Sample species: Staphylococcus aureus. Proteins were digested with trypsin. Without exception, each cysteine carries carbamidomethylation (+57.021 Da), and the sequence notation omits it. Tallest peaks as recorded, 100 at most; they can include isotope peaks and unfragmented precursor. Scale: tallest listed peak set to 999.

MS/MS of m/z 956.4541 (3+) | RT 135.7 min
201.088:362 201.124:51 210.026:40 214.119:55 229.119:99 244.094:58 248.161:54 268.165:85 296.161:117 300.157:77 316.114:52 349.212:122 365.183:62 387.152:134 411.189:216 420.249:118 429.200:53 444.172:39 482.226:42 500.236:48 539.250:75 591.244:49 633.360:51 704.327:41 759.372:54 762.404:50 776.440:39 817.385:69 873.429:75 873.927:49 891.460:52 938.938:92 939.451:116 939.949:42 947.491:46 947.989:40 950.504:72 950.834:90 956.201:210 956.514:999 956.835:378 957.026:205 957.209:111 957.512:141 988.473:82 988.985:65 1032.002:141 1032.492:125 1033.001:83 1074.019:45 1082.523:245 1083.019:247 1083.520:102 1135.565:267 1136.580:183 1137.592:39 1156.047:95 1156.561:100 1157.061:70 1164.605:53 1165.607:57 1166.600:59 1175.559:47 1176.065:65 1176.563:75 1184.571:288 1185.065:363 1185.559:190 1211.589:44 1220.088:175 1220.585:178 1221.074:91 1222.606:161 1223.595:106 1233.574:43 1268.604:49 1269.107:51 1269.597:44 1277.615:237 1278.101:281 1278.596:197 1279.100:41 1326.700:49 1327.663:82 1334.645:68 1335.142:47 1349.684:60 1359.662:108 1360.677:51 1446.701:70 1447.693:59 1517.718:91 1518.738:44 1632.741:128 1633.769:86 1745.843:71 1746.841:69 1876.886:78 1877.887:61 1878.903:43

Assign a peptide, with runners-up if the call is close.
EAIDAGFTSVMIDASHSPFEENVATTK
Estimated probability: 99%

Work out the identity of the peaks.
201.088: b2
201.124: internal ID-CO
214.119: internal NV
229.119: internal ID
244.094: internal EN
248.161: y2
296.161: b3-H2O
300.157: internal AID
349.212: y3
411.189: b4-H2O
420.249: y4
429.200: b4
482.226: b5-H2O
500.236: b5
539.250: b6-H2O
633.360: y6
704.327: b7
759.372: y14^2+
762.404: y7
873.429: y16^2+
873.927: y16^2+ isotope
891.460: y8
938.938: y17^2+
988.473: y18^2+
1032.002: y19^2+
1074.019: y20-NH3^2+
1082.523: y20^2+
1083.019: y20^2+ isotope
1083.520: y20^2+ 2nd isotope
1135.565: y10
1156.047: y21^2+
1175.559: y22-H2O^2+
1176.065: y22-H2O^2+ isotope
1176.563: y22-H2O^2+ 2nd isotope
1184.571: y22^2+
1185.065: y22^2+ isotope
1185.559: y22^2+ 2nd isotope
1211.589: y23-NH3^2+
1220.088: y23^2+
1220.585: y23^2+ isotope
1222.606: y11
1268.604: y24-H2O^2+
1269.107: y24-H2O^2+ isotope
1277.615: y24^2+
1359.662: y12
1360.677: y12 isotope
1446.701: y13
1447.693: y13 isotope
1517.718: y14
1632.741: y15
1745.843: y16
1746.841: y16 isotope
1876.886: y17
1877.887: y17 isotope
1878.903: y17 2nd isotope

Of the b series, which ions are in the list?
b2, b4, b5 and b7.

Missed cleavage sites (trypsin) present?
None present.

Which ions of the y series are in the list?
y2, y3, y4, y6, y7, y8, y10, y11, y12, y13, y14, y15, y16, y17, y18, y19, y20, y21, y22, y23 and y24.